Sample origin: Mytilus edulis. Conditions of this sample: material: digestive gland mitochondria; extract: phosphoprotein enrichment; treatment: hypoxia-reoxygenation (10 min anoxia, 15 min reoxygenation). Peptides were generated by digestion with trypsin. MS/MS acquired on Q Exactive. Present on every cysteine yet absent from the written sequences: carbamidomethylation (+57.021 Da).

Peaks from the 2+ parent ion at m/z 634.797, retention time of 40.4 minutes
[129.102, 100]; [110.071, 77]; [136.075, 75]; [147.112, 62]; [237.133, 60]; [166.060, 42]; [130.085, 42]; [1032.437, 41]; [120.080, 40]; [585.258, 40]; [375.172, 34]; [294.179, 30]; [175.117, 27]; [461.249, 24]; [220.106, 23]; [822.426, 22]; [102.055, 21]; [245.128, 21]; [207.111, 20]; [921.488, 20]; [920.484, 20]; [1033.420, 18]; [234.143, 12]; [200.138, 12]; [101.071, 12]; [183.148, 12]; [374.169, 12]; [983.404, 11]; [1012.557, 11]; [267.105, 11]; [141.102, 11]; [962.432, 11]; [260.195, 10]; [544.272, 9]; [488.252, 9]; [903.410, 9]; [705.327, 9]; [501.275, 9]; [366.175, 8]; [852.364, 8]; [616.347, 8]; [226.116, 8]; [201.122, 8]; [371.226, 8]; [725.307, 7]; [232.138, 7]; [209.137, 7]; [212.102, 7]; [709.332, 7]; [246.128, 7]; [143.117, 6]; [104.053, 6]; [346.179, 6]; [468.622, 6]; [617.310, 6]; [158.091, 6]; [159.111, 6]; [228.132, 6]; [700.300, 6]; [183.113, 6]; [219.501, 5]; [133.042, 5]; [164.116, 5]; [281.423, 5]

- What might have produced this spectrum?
  VHEETESYFK (confidence 0.90)

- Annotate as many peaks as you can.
  102.055 -> imm(E) | 110.071 -> imm(H) | 120.080 -> imm(F) | 129.102 -> y1-H2O | 130.085 -> y1-NH3 | 136.075 -> imm(Y) | 147.112 -> y1 | 209.137 -> a2 | 237.133 -> b2 | 267.105 -> int(HE) | 294.179 -> y2 | 366.175 -> b3 | 544.272 -> y4 | 585.258 -> y9(2+) | 725.307 -> b6 | 903.410 -> y7 | 1032.437 -> y8

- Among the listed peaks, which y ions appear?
  y1, y2, y4, y7, y8 and y9.

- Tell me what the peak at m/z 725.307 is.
  mz=725.307; ion=b6; description=the first 6 residues (VHEETE), charge 1+